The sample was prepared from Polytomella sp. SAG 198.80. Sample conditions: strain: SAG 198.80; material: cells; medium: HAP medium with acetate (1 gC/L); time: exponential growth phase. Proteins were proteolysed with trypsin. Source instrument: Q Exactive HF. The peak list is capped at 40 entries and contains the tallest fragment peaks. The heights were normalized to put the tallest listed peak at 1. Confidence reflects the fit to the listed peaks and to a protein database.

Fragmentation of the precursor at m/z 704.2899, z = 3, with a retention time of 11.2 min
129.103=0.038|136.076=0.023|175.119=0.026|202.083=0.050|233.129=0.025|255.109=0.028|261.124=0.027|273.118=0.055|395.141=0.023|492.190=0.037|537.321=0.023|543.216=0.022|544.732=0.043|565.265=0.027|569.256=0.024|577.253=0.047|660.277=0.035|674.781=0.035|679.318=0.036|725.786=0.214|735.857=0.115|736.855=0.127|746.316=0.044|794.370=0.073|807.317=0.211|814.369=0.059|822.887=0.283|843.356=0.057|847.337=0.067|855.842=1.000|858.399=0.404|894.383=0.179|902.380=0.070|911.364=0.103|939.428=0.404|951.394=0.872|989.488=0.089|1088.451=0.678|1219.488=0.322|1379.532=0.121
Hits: {"NSAQPYAC[Carbamidomethyl]MHGSTEC[Carbamidomethyl]AGNR": 0.99}
Mods: carbamidomethylation on C8 and carbamidomethylation on C15 | Calculated mass: 2109.8415 Da | Backbone bonds with an ion: 12 of 18 | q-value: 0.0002
Peak labels: 136.076 = imm(Y) | 175.119 = y1 | 202.083 = b2 | 233.129 = int PY-CO | 255.109 = b3-H2O | 261.124 = int PY | 273.118 = b3 | 395.141 = int YAC[Carbamidomethyl] | 492.190 = int PYAC[Carbamidomethyl] | 544.732 = y10²⁺ | 577.253 = y5 | 725.786 = y13²⁺ | 807.317 = y14²⁺ | 847.337 = y15-NH3²⁺ | 855.842 = y15²⁺ | 894.383 = y8 | 911.364 = y16-NH3²⁺ | 951.394 = y9 | 1088.451 = y10 | 1219.488 = y11 | 1379.532 = y12